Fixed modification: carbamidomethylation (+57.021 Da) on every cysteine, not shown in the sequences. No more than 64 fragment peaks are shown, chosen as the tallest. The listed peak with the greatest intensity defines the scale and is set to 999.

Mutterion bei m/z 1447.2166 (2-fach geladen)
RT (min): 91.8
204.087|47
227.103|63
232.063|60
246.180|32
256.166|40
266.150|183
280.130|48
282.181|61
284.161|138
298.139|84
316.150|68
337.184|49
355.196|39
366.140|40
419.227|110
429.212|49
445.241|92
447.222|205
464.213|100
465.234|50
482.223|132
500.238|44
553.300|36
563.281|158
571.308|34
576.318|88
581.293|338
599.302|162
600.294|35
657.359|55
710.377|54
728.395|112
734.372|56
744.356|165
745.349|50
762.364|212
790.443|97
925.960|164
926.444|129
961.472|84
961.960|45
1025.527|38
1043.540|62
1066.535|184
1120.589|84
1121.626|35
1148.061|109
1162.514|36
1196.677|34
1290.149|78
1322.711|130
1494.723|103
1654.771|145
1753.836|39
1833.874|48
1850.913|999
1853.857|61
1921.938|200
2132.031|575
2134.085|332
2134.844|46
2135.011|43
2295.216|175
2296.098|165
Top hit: [+42.0106]-TTAPSVYPLAPVCGDTTGSSVTLGCLVK - good, 85%
Modified residues: acetylation on the N-terminus; Monoisotopic mass: 2892.4249 Da; Precursor neutral mass: 2892.419 Da; Residues whose order the peaks leave open: T1-A3, P4-S5, P8-L9, G14-D15, G18-V21, T22-L23, G24-L26, V27-K28
Peak assignments: 227.103 = b2-H2O; 246.180 = y2; 266.150 = internal PSV-H2O; 282.181 = internal PLA; 284.161 = internal PSV; 298.139 = b3-H2O; 316.150 = b3; 355.196 = internal APSV; 445.241 = internal YPLA; 447.222 = internal PSVY; 482.223 = b5-H2O; 500.238 = b5; 571.308 = a6; 576.318 = y5; 581.293 = b6-H2O; 599.302 = b6; 657.359 = internal PSVYPL; 734.372 = a7; 744.356 = b7-H2O; 762.364 = b7; 790.443 = y7; 925.960 = y18++; 961.472 = y19++; 1025.527 = b10-H2O; 1043.540 = b10; 1066.535 = y21++; 1120.589 = y11; 1148.061 = y22++; 1322.711 = y13; 1494.723 = y15; 1654.771 = y16; 1753.836 = y17; 1833.874 = y18-NH3; 1850.913 = y18; 1921.938 = y19; 2132.031 = y21

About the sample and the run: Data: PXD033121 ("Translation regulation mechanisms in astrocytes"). This one is from Mus musculus. Protease: trypsin. Mass spectrometer Q Exactive HF, fragmentation HCD.